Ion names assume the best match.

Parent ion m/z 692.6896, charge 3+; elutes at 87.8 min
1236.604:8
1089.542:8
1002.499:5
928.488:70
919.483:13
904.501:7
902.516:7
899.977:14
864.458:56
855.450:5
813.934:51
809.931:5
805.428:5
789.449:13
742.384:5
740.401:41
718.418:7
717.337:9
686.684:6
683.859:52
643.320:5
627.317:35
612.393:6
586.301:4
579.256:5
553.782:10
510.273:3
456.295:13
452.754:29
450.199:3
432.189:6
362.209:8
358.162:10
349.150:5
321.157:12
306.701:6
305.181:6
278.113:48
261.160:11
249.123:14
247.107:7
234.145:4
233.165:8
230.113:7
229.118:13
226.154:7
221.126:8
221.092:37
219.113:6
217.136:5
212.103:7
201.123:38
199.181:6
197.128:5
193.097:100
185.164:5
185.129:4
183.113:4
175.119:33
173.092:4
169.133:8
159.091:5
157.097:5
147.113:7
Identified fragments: internal-AT at 173.092, y1+ at 175.119, internal-AI at 185.129, a2+ at 193.097, internal-GAT-H2O at 212.103, b2+ at 221.092, internal-TF-CO at 221.126, internal-GAT at 230.113, internal-FL-CO at 233.165, internal-TF at 249.123, internal-FL at 261.160, b3+ at 278.113, y5++ at 306.701, a4+ at 321.157, b4+ at 349.150, internal-TFL at 362.209, b5-H2O+ at 432.189, b5+ at 450.199, y7++ at 452.754, y4+ at 456.295, y9++ at 553.782, b6-H2O+ at 579.256, y5+ at 612.393, y10++ at 627.317, y11++ at 683.859, p-H2O+++ at 686.684, y12++ at 740.401, b8-H2O+ at 805.428, y13++ at 813.934, y14-H2O++ at 855.450, y14++ at 864.458, y15++ at 899.977, y7+ at 904.501, y16-H2O++ at 919.483, y16++ at 928.488, y8-NH3+ at 1002.499, y10-NH3+ at 1236.604
Proposed sequence: GYGATFLIFSDYERPAIR
Confidence: 99%
Chemical formula: C97H142N24O27 | Cleavages seen: 12 of 17 | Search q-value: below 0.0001

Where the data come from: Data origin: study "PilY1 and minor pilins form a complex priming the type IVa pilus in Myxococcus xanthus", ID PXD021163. The origin of the sample is Myxococcus xanthus DK 1622. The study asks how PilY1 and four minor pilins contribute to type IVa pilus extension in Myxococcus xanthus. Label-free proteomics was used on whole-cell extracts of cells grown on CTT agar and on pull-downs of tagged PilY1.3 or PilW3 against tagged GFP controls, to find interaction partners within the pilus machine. Enzyme: trypsin. Source instrument: Q Exactive.